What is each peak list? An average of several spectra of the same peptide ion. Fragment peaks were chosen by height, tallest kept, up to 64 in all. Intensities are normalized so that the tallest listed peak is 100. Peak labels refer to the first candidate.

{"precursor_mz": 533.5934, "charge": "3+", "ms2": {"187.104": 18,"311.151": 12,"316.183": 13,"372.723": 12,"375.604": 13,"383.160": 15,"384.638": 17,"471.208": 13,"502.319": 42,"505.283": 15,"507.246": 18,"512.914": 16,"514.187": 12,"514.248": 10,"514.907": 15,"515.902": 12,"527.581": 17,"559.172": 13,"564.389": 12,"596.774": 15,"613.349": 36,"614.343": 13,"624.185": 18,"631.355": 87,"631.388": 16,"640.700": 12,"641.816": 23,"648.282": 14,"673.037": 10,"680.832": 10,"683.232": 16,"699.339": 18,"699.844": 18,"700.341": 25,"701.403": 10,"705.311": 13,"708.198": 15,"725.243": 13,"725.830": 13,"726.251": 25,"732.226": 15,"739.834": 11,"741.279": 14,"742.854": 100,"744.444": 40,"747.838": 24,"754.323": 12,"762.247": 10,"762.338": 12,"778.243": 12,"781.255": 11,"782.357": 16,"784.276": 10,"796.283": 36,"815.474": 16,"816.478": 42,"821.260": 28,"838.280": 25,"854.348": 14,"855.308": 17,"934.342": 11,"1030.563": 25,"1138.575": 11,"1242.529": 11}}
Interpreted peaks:
- 502.319: y4
- 631.355: y5
- 316.183: y5 2+
- 744.444: y6
- 372.723: y6 2+
- 815.474: y7
- 1030.563: y10
- 641.816: y12 2+
- 699.339: y13 2+
- 742.854: y14 2+
- 683.232: b7
- 784.276: b8
- 855.308: b9
- 613.349: y5-H2O
- 838.280: b9-NH3
- 527.581: precursor-H2O 3+
- 614.343: y5-H2O M+1
- 699.844: y13 2+ M+1
- 700.341: y13 2+ M+2
Candidate: NSDDHGGTALEELLK
Estimated confidence: 0.99
Other candidates: none in contention
Formula: C66H107N19O27
Bonds covered: 9 of 14

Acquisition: Sample species: Zea mays. The fragments were produced by CID.